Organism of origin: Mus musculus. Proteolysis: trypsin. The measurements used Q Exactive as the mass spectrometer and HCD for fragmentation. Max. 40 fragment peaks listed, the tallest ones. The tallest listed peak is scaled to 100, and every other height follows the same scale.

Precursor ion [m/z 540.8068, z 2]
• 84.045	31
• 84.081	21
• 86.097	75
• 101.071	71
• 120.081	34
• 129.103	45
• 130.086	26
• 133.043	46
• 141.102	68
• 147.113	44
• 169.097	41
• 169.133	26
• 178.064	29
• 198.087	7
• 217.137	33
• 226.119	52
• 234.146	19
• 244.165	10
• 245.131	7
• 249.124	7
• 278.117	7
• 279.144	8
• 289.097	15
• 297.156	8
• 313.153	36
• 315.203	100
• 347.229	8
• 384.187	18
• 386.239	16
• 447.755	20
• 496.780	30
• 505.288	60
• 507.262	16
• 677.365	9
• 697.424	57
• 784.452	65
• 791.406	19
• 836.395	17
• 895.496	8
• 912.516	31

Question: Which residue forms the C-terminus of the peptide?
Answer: The residue is lysine (K).

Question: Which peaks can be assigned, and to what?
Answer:
m/z 84.05: imm. Q-NH3
m/z 84.08: imm. K-NH3
m/z 86.10: imm. L/I
m/z 101.07: imm. Q
m/z 129.10: y1-H2O
m/z 130.09: y1-NH3
m/z 141.10: a2
m/z 147.11: y1
m/z 169.10: b2
m/z 226.12: internal PQ
m/z 279.14: b3-H2O
m/z 297.16: b3
m/z 313.15: internal PQS
m/z 315.20: y3
m/z 384.19: b4
m/z 386.24: y4
m/z 447.76: y9-H2O(2+)
m/z 496.78: y10-NH3(2+)
m/z 505.29: y10(2+)
m/z 677.37: b7-H2O
m/z 697.42: y7
m/z 784.45: y8
m/z 895.50: y9-NH3
m/z 912.52: y9

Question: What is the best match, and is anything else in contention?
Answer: APQSPTLAPAK
Estimated probability: 99%